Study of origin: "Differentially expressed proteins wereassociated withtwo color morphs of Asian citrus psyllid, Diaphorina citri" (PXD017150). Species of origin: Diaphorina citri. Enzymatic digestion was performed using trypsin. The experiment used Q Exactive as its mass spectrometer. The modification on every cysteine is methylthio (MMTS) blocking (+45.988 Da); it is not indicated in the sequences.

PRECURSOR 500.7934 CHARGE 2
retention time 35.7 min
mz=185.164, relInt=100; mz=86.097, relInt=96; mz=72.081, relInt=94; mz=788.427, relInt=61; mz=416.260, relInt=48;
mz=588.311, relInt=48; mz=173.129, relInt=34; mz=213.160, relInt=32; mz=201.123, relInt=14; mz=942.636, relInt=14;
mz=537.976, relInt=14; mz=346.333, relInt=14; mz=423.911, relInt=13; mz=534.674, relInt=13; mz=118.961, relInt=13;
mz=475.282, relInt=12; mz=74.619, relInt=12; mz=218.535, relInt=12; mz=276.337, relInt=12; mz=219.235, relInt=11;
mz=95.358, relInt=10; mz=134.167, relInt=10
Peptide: VLKEDQIR 60%; something else 40%
Neutral mass: 999.572 Da
What each peak is: 72.08: imm. V; 86.10: imm. L/I; 185.16: a2; 213.16: b2; 416.26: y3; 788.43: y6